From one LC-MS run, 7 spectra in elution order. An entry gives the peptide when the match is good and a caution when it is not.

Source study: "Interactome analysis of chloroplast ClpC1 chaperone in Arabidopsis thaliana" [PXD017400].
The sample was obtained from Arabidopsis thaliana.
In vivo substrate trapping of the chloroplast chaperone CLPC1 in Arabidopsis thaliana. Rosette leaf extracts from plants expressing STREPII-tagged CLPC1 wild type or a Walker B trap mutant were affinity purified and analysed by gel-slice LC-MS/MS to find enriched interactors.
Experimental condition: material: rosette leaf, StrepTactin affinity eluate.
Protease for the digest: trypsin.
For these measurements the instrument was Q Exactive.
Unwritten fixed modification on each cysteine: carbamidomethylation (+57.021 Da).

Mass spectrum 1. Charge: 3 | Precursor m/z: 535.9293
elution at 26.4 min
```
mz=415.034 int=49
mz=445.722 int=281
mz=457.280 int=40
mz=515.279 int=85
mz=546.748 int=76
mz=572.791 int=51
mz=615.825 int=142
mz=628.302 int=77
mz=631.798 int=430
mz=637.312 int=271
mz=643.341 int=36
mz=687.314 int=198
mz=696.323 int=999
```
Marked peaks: 445.722 = y(7)++, 546.748 = y(9)++, 631.798 = y(11)++, 696.323 = y(12)++, 687.314 = y(12)-H2O++
Top hit: TLEGISDIRDESDR
Certainty: probable
Calculated mass: 1604.7642 Da
Matched intensity: 73%

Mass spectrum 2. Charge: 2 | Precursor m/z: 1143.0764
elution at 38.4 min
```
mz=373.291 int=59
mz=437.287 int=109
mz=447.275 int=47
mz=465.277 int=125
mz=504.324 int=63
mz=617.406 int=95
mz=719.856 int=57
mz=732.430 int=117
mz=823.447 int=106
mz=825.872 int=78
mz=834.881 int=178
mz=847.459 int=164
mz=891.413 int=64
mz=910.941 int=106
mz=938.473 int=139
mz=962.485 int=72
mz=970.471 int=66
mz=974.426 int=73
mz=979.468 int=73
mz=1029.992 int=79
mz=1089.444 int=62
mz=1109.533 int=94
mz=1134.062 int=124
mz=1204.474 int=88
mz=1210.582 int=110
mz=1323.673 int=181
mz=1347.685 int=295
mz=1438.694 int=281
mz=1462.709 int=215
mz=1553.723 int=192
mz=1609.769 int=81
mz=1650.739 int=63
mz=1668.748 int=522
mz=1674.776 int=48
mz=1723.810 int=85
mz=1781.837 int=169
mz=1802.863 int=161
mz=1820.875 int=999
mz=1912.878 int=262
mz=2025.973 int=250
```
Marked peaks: 847.459 = y(6)+, 962.485 = y(7)+, 1109.533 = b(10)+, 1210.582 = b(11)+, 1323.673 = b(12)+, 1438.694 = b(13)+, 719.856 = b(13)++, 1134.062 = prec-H2O++
Top hit: VEESSMPVLHTLDIRDCRK
Certainty: possible
Likely interfering peptide: IITHPNFNGNTLDNDIMLIK, 2+, precursor 1142.09. Ions: 504.324 = y(4)+, 617.406 = y(5)+, 732.430 = y(6)+, 823.447 = b(7)+

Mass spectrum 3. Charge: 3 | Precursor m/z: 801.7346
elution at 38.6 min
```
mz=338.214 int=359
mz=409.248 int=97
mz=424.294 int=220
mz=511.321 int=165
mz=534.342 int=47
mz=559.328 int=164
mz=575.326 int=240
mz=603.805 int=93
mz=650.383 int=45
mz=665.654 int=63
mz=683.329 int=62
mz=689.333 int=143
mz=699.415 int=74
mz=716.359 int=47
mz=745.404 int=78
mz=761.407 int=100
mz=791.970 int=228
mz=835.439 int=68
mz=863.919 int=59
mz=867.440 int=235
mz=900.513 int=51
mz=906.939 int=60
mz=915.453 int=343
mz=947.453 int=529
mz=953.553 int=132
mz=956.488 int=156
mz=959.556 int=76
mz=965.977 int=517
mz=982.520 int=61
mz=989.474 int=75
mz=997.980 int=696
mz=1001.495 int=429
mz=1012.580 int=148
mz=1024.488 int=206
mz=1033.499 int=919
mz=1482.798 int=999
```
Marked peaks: 575.326 = y(5)+, 761.407 = y(6)+, 867.440 = y(14)++, 947.453 = y(15)++, 997.980 = y(16)++, 1033.499 = y(17)++, 689.333 = y(17)+++, 338.214 = b(3)+, 409.248 = b(4)+, 835.439 = y(14)-CH4SO++, 965.977 = y(16)-CH4SO++, 989.474 = y(16)-NH3++, 1001.495 = y(17)-CH4SO++, 1024.488 = y(17)-H2O++
Top hit: [Gln->pyro-Glu]-QIIATCMNDQKDKLWPM[Oxidation]LAK
Certainty: likely
Lower-ranked matches: [Gln->pyro-Glu]-QIIATCM[Oxidation]NDQKDKLWPMLAK, unlikely
Organism: Arabidopsis thaliana

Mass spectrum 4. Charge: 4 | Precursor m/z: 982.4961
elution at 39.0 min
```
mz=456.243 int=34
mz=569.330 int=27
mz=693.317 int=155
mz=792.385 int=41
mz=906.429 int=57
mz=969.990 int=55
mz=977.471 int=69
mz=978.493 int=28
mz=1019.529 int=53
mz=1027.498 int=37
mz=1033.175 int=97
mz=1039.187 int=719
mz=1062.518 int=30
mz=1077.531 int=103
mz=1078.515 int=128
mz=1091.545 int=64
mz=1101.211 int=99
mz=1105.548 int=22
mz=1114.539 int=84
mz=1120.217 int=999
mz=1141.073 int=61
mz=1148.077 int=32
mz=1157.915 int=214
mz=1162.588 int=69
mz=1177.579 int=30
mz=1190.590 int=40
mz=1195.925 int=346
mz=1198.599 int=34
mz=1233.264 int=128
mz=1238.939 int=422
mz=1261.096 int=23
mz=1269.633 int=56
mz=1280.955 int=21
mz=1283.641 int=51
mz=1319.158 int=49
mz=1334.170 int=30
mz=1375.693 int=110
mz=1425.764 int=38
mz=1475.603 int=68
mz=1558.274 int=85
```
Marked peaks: 693.317 = y(8)+, 792.385 = y(9)+, 906.429 = y(10)+, 977.471 = y(11)+, 1078.515 = y(12)+, 1177.579 = y(13)+, 1558.274 = y(30)++, 1039.187 = y(30)+++, 1077.531 = y(31)+++, 1101.211 = y(32)+++, 1120.217 = y(33)+++, 1157.915 = y(34)+++, 1195.925 = y(35)+++, 1238.939 = y(36)+++, 456.243 = b(4)+, 569.330 = b(5)+, 1375.693 = b(25)++, 978.493 = b(10)-H2O+
Top hit: VLENLGADPSNIRTQVIRMVGENNEVTANVGGGSSSNK
Certainty: probable
Calculated mass: 3925.9552 Da
Matched intensity: 76%
Organism: Arabidopsis thaliana

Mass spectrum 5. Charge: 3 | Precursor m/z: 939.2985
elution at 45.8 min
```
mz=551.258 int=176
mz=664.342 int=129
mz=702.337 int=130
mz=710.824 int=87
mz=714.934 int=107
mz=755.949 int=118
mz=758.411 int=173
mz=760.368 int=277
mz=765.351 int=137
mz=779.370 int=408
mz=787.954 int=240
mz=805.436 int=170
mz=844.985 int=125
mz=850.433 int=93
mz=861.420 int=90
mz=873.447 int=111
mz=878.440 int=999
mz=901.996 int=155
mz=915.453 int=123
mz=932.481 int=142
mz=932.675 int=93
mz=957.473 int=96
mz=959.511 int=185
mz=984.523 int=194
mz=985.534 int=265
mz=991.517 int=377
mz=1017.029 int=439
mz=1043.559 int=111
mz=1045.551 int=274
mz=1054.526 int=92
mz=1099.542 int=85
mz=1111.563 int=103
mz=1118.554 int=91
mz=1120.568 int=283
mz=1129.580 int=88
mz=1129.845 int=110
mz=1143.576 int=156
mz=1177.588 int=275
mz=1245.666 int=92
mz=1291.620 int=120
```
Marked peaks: no assignments
Top hit: none found

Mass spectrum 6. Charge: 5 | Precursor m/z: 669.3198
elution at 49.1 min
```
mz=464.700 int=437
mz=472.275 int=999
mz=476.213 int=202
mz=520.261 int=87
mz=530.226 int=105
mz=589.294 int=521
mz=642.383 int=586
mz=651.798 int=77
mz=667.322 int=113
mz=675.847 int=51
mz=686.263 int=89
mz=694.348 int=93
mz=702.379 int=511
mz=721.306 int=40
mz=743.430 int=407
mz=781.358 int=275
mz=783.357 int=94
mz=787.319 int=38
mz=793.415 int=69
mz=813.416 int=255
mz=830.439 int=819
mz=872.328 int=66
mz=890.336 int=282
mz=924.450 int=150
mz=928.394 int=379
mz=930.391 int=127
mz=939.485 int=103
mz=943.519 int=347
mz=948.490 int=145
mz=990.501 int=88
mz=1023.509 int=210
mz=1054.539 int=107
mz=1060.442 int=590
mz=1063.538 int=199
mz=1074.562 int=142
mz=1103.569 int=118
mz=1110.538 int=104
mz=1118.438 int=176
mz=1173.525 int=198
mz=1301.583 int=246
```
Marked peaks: 472.275 = y(4)+, 642.383 = y(6)+, 743.430 = y(7)+, 1103.569 = y(10)+, 948.490 = y(17)++, 1063.538 = y(19)++, 890.336 = b(9)+, 1118.438 = b(11)+, 939.485 = y(17)-H2O++, 1054.539 = y(19)-H2O++, 686.263 = b(7)-H2O+, 872.328 = b(9)-H2O+
Top hit: AESETGEEGPMVTESDIQHIVSSWTGIPVEK
Certainty: probable
Calculated mass: 3341.5609 Da
Matched intensity: 34%
Organism: Arabidopsis thaliana
Likely interfering peptide: AHPDVFNM[Oxidation]MLQILEDGR, 3+, precursor 667.99. Ions: 589.294 = y(5)+, 667.322 = b(6)+, 702.379 = y(6)+, 781.358 = b(7)+, 830.439 = y(7)+, 928.394 = b(8)+, 943.519 = y(8)+, 1074.562 = y(9)+

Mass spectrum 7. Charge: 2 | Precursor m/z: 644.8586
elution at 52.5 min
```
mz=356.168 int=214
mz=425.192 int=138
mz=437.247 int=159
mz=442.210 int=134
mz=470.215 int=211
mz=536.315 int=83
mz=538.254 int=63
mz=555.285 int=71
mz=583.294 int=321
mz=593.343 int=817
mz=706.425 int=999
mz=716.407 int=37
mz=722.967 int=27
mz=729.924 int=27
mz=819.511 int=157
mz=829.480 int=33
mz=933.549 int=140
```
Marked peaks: 437.247 = y(3)+, 536.315 = y(4)+, 593.343 = y(5)+, 706.425 = y(6)+, 819.511 = y(7)+, 933.549 = y(8)+, 356.168 = b(3)+, 470.215 = b(4)+, 583.294 = b(5)+, 442.210 = a(4)+
Top hit: [Gln->pyro-Glu]-QLMNILGVVYR
Certainty: confident
Calculated mass: 1287.7009 Da
Matched intensity: 89%